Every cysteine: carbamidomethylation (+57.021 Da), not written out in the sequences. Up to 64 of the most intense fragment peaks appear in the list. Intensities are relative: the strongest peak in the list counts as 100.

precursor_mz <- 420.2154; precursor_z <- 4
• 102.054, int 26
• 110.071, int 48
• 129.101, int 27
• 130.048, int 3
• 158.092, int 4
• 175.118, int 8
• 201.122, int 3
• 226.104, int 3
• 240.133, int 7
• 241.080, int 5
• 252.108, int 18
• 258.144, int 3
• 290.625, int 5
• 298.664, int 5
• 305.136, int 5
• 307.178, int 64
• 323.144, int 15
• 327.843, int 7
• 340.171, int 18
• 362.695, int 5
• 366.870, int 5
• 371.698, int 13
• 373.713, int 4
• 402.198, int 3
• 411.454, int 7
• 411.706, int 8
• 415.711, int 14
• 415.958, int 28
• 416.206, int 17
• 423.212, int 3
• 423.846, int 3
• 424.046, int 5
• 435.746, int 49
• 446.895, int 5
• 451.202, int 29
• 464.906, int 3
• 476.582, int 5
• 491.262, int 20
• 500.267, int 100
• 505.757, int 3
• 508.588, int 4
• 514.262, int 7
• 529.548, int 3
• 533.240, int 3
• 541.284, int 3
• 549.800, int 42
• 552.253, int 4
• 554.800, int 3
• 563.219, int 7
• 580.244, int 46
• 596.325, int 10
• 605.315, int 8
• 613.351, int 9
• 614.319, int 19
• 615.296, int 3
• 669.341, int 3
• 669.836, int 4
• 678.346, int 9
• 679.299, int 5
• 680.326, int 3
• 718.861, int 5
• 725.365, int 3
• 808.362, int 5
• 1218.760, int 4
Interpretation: HNAQEVEKEPGQRR, 0.99
Modified residues: none | Calculated mass: 1676.8343 Da | Mass error: -1.1 ppm | Intensity explained: 82% | Cleavages seen: 10 of 13 | Protein: DNA ligase 3 (LIG3, P49916) | Residues: 456-469 | Protein's organism: Homo sapiens | Neutral mass: 1676.832 Da | Order not fixed by the main ion series: P10-R13
Annotation: {"imm. E": 102.05, "imm. H": 110.07, "y1-NH3+": 158.09, "y1+": 175.12, "b4++": 226.10, "int EK-H2O": 240.13, "b2+": 252.11, "int EK": 258.14, "b5++": 290.63, "y5-NH3++": 298.66, "b3-H2O+": 305.14, "y5++": 307.18, "b3+": 323.14, "y6-H2O++": 362.70, "y9+++": 366.87, "y6++": 371.70, "parent-H2O++++": 415.71, "parent-NH3++++": 415.96, "parent-NH3++++ iso1": 416.21, "y7++": 435.75, "b4+": 451.20, "y8-H2O++": 491.26, "y8++": 500.27, "y13+++": 514.26, "y9-NH3++": 541.28, "y9++": 549.80, "a5+": 552.25, "b5-NH3+": 563.22, "b5+": 580.24, "y5-NH3+": 596.33, "y10-H2O++": 605.32, "y5+": 613.35, "y10++": 614.32, "y11-H2O++": 669.34, "y11-NH3++": 669.84, "y11++": 678.35, "y6-NH3+": 725.37}

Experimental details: Organism of origin: Homo sapiens. MS/MS fragmentation: HCD.